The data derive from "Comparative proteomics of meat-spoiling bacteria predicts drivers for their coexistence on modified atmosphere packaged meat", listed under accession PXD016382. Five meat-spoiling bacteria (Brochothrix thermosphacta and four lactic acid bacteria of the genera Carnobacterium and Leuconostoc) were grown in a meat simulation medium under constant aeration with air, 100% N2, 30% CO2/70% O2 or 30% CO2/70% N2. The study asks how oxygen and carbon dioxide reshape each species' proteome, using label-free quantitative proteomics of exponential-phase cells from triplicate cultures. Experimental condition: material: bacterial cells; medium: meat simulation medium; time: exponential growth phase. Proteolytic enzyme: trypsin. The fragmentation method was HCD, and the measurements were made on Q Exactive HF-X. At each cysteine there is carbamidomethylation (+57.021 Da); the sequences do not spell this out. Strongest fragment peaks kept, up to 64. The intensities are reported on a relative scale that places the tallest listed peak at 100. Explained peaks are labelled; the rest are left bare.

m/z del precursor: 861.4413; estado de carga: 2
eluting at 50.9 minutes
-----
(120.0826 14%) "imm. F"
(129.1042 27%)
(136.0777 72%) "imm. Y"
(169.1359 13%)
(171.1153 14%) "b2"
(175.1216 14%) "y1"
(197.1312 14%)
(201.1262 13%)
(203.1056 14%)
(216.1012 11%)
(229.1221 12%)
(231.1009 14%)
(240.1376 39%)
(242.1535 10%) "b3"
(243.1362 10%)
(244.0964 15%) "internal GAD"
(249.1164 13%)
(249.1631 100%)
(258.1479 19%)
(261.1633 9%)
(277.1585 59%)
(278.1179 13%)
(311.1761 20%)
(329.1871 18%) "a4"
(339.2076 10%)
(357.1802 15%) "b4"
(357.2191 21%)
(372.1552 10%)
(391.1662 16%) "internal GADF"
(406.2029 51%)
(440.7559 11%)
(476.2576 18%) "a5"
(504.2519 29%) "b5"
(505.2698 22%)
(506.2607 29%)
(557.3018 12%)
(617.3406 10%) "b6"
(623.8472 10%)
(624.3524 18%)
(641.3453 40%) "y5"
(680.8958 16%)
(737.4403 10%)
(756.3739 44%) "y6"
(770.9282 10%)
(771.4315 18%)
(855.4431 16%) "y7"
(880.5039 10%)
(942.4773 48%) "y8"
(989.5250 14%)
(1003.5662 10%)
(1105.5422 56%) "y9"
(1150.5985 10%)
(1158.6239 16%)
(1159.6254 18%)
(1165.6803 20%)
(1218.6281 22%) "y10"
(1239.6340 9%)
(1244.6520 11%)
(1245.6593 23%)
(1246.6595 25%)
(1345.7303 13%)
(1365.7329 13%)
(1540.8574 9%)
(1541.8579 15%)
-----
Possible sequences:
* IGADFLYSVN[Deamidated]SLHER, 99%
Modifications: deamidation on N10
Formula: C77H116N20O25
Precursor mass error: +15.1 ppm
Intensity explained: 35%
Cleavages seen: 10 of 14